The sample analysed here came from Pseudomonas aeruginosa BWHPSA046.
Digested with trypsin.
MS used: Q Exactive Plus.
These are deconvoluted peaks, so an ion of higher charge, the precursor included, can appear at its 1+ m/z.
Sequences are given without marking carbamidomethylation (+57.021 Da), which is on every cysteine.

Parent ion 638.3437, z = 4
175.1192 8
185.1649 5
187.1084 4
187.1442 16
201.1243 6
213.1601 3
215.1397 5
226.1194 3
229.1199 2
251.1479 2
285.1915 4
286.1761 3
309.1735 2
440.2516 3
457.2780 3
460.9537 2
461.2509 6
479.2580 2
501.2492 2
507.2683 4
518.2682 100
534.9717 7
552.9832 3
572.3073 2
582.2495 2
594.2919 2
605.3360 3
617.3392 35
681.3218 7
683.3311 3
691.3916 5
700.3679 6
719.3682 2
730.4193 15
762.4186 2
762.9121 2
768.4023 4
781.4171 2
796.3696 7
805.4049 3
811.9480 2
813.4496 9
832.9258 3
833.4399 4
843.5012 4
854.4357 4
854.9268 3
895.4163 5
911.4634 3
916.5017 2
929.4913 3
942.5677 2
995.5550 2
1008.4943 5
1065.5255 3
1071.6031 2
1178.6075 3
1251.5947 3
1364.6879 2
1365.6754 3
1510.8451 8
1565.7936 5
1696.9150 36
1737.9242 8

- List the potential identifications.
  TALK[Carbamyl]DAGLDVSDIHEVILVGGQTR, probability 85%; else [Carbamyl]-TALKDAGLDVSDIHEVILVGGQTR, probability 5%
Too few site-determining ions to place the modification firmly.

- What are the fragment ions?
  518.2682 y5; 617.3392 y6; 730.4193 y7; 813.4496 b8; 175.1192 y1; 1737.9242 y16; 461.2509 y4; 700.3679 b7; 201.1243 int LD-CO; 185.1649 int VI-CO; 843.5012 y8; 285.1915 int LK[Carbamyl]; 854.4357 b16²⁺; 187.1084 int VS; 911.4634 b9-NH3; 286.1761 b3; 683.3311 b7-NH3; 440.2516 b4-NH3; 457.2780 b4; 213.1601 int VI; 942.5677 y9; 811.9480 y15²⁺; 501.2492 y5-NH3; 1071.6031 y10; 309.1735 y6²⁺; 229.1199 int LD; 572.3073 b5; 762.4186 y14²⁺

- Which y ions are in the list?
  y1, y4, y5, y6, y7, y8, y9, y10, y14, y15 and y16.

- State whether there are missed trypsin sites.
  No missed cleavages.

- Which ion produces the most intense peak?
  mz=518.2682; ion=y5; description=the last 5 residues (GGQTR), charge 1+